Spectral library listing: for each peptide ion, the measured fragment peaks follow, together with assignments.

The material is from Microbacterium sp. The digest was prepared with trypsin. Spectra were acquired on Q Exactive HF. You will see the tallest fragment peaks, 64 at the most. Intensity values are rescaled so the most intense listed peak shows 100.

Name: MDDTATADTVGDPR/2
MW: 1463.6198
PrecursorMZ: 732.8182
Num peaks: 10
104.053 13 M immonium
175.119 6 y1
212.820 4
247.075 3 b2
272.171 100 y2
302.523 4
362.102 3 b3
759.365 5 y7
830.398 5 y8
931.447 11 y9
How sure: firm